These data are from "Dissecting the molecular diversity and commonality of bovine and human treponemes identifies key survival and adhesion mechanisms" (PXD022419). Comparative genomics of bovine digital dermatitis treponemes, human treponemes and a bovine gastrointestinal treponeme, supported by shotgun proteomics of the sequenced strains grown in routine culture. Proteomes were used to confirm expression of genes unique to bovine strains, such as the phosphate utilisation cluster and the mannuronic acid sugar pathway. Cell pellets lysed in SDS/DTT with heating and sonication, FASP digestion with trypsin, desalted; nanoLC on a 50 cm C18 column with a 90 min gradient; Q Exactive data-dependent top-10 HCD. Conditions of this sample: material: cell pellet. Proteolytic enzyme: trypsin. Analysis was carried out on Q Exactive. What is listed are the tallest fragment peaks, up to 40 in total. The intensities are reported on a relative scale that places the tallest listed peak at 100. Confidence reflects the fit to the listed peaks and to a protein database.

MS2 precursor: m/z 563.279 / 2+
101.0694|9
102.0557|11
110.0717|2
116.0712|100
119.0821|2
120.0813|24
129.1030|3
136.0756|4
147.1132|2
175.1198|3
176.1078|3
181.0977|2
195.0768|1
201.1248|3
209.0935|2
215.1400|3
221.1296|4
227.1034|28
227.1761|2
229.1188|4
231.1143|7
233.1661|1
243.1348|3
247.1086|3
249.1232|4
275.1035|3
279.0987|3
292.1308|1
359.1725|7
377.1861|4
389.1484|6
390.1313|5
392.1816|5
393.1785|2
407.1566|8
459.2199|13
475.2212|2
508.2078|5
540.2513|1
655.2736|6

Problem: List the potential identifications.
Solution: FTQYDILEP
Estimated confidence: firm

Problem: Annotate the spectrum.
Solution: 102.0557 (immonium E), 116.0712 (y1), 120.0813 (immonium F), 136.0756 (immonium Y), 201.1248 (DI-CO internal), 215.1400 (LE-CO internal), 221.1296 (a2), 227.1034 (y2-H2O), 227.1761 (IL internal), 229.1188 (DI internal), 231.1143 (b2-H2O), 243.1348 (LE internal), 249.1232 (b2), 279.0987 (YD internal), 292.1308 (QY internal), 359.1725 (b3-H2O), 377.1861 (b3), 392.1816 (YDI internal), 393.1785 (TQY internal), 407.1566 (QYD internal), 508.2078 (TQYD internal), 540.2513 (b4), 655.2736 (b5)

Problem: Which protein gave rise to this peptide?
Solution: Flagellar protein FliL (fliL, Q56333, Treponema phagedenis), residues 172 to 180.

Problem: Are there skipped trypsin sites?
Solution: No, none.

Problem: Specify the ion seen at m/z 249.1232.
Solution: m/z 249.1232 is identified as b2, representing the first 2 residues (FT), charge 1+.